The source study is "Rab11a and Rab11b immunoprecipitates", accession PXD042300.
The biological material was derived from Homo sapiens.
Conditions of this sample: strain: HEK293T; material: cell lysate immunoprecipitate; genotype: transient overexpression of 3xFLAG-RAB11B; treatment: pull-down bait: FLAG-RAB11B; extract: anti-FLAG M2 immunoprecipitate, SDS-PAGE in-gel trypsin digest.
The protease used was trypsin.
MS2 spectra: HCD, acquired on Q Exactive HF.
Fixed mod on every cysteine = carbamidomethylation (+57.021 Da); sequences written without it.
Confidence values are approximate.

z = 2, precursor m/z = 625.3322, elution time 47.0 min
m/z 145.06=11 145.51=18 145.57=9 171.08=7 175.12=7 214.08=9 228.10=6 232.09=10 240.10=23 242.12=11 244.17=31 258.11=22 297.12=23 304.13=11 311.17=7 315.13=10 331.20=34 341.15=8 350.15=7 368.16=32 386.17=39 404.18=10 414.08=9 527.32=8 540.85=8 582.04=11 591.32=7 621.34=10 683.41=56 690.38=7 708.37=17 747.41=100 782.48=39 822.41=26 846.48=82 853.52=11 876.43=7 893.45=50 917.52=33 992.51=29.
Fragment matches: 244.17 [y2 +PK], 331.20 [y3 +S], 591.32 [y5 +M(ox)I], 690.38 [y6 +V], 747.41 [y7 +G], 846.48 [y8 +V], 917.52 [y9 +A], 145.06 [b2 +SG], 232.09 [b3 +S], 404.18 [b5 +TA], 527.32 [y5-CH4SO], 683.41 [y7-CH4SO], 782.48 [y8-CH4SO], 853.52 [y9-CH4SO], 214.08 [b3-H2O], 315.13 [b4-H2O], 386.17 [b5-H2O], 304.13 [internal-GVM(ox)]
Rank 1: SGSTAVGVM(ox)ISPK
Reliability: very high
Modifications: oxidation on M9; Calculated monoisotopic mass: 1248.6384 Da; Intensity explained: 59%; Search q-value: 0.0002